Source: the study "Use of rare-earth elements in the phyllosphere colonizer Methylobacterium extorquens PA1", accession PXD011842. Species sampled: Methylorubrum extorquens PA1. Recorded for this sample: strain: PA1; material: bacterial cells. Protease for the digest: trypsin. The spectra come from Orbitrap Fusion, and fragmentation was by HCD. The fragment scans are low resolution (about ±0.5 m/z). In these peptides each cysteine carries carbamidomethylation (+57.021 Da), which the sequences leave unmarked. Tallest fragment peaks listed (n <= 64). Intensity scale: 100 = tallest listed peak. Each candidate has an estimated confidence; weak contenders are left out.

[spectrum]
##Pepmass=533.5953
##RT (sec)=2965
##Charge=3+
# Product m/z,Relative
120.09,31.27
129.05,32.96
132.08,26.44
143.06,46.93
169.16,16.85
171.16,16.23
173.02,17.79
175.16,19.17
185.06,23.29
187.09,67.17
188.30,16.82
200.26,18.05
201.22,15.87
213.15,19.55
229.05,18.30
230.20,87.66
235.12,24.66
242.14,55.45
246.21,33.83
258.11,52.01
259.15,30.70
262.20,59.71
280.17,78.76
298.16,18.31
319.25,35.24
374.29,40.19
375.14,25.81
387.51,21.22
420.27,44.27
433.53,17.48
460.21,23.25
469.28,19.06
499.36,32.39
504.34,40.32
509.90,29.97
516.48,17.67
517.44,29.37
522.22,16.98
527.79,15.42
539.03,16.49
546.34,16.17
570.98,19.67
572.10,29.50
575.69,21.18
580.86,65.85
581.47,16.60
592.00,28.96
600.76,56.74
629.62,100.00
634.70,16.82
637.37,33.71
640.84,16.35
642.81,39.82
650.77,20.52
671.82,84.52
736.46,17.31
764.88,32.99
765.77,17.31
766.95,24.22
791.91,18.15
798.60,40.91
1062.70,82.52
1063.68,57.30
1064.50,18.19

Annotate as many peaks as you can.
y1 175.16
y2 246.21
y4 522.22
y5 637.37
y5²⁺ 319.25
y9 1062.70
y10²⁺ 600.76
y12²⁺ 671.82
b2 258.11
a2 230.20
parent-H2O³⁺ 527.79
imm(F) 120.09
y9 iso1 1063.68

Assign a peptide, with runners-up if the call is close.
AWAAHPTVQDFEAR
Confidence: 0.99